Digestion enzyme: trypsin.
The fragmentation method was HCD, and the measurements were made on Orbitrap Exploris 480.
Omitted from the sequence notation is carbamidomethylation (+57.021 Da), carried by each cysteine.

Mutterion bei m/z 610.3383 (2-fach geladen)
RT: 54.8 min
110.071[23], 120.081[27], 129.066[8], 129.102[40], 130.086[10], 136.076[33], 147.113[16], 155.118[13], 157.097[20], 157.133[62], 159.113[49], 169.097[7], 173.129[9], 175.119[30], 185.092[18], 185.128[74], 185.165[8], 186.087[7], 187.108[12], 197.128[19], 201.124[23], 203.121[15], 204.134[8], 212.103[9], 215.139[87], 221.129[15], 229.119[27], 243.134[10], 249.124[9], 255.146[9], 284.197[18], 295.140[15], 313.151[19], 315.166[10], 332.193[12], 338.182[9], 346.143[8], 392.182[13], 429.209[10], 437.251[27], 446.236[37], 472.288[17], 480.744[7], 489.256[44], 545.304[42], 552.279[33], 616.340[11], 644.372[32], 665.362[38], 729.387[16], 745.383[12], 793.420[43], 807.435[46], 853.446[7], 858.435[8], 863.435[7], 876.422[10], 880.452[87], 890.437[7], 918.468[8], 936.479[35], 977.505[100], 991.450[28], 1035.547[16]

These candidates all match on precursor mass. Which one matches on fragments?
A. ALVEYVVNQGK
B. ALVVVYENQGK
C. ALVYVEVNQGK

A. b and y ions matched to peaks: 11 for A, 8 for B and 9 for C.

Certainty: 99%
Peak annotations:
185.128 b_2
157.133 a_2
807.435 y_7
545.304 y_5
129.102 y_1-H2O
446.236 y_4
936.479 y_8
136.076 imm(Y)
644.372 y_6
284.197 b_3
147.113 y_1
1035.547 y_9
392.182 internal VEY
332.193 y_3
187.108 y_2-NH3
130.086 y_1-NH3
315.166 y_3-NH3
429.209 y_4-NH3
204.134 y_2
918.468 y_8-H2O
Looks chimeric with: EIPSQIDVYR (2+), giving y_1 175.119, b_2 243.134, y_2 338.182, y_3 437.251, y_4 552.279, y_5 665.362, y_6 793.420, y_7 880.452, y_8 977.505